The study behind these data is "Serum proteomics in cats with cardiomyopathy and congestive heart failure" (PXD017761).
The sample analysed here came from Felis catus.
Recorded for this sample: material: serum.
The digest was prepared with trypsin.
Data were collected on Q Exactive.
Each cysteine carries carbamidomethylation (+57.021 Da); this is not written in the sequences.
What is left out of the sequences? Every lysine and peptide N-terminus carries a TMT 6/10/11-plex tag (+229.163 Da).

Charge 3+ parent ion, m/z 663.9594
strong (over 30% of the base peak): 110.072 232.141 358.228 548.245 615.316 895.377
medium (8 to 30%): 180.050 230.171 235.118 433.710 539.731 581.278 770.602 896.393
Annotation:
232.14 → y2
581.28 → y5
895.38 → y8
358.23 → b1
615.32 → b3
433.71 → b5(2+)
548.25 → b7(2+)
539.73 → b7-NH3(2+)
235.12 → internal PH
110.07 → imm H
230.17 → whole tag
Possible peptides:
#1 QPCHNNDPGCPHDGR (90%)
Modified residues: only the fixed ones | Formula: C76[13C]4H121N28[15N]O27S2 | Precursor mass error: +1.6 ppm | Organism: Felis catus | Precursor neutral mass: 1988.856 Da | Order not shown by the fragments: P2-C3, H4-N5, N6-D7, P8-C10, P11-D13, G14-R15